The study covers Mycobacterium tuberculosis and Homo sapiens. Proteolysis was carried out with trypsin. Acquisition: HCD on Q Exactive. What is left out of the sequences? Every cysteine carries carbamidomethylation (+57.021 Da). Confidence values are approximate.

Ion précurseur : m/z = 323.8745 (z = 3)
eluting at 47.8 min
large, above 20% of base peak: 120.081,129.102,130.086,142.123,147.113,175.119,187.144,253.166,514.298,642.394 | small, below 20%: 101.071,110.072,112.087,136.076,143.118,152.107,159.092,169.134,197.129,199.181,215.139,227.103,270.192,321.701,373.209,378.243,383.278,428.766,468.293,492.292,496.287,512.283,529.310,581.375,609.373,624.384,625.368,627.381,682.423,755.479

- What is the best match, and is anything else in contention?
  LTLLRPEK (confidence 99%)

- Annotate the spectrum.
  112.087 = Imm-R-NH3, 129.102 = y1-H2O, 130.086 = y1-NH3, 147.113 = y1, 187.144 = a2, 197.129 = b2-H2O, 215.139 = b2, 227.103 = internal-PE, 270.192 = internal-LR, 321.701 = y5++, 373.209 = y3, 378.243 = y6++, 383.278 = internal-LLR, 428.766 = y7++, 496.287 = internal-LRPE, 512.283 = y4-NH3, 529.310 = y4, 624.384 = y5-H2O, 625.368 = y5-NH3, 642.394 = y5, 755.479 = y6

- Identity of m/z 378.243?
  Identity of m/z 378.243: y6++ - the last 6 residues (LLRPEK), charge 2+.

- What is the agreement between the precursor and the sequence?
  m/z (calc) = 323.8746; error = -0.2 ppm.